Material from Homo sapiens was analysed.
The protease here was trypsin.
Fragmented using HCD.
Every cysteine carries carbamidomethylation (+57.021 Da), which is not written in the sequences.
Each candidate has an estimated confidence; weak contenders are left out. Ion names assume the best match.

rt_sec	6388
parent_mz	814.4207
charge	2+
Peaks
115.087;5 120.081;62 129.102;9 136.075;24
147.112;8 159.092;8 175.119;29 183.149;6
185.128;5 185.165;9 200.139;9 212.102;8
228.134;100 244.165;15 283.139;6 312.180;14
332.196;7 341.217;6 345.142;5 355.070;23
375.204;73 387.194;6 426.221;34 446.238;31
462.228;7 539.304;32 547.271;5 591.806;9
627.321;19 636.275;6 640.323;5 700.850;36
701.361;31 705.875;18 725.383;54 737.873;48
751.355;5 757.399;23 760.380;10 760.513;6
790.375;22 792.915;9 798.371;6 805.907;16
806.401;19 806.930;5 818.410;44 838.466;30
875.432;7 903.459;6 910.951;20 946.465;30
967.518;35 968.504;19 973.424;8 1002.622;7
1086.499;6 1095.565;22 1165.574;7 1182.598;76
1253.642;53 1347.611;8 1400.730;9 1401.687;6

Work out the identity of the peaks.
175.12 (y1 +R) | 312.18 (y2 +H) | 426.22 (y3 +N) | 539.30 (y4 +L) | 725.38 (y5 +W) | 838.47 (y6 +L) | 967.52 (y7 +E) | 1095.57 (y8 +Q) | 1182.60 (y9 +S) | 591.81 (y9++) | 1253.64 (y10 +A) | 627.32 (y10++) | 1400.73 (y11 +F) | 700.85 (y11++) | 757.40 (y12++ +L) | 228.13 (b2 +[Carbamyl]-AL) | 375.20 (b3 +F) | 446.24 (b4 +A) | 790.38 (b7 +SQE) | 903.46 (b8 +L) | 1165.57 (y9-NH3) | 200.14 (a2) | 805.91 (p-NH3++) | 332.20 (int(LFA)) | 345.14 (int(SQE)) | 120.08 (immonium F) | 159.09 (immonium W) | 806.40 (p-NH3++ iso1)

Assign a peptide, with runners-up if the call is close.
{"[Carbamyl]-ALFASQELWLNHR": "confident, 99%"}

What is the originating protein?
Zinc finger protein 574 (ZNF574, Q6ZN55), residues 133 to 145.

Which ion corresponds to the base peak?
m/z 228.134 is b2: the first 2 residues (AL), charge 1+.

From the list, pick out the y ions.
y1, y2, y3, y4, y5, y6, y7, y8, y9, y10, y11 and y12.

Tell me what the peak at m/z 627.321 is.
The peak at m/z 627.321 is the ion y10++, which here means the last 10 residues (ASQELWLNHR), charge 2+.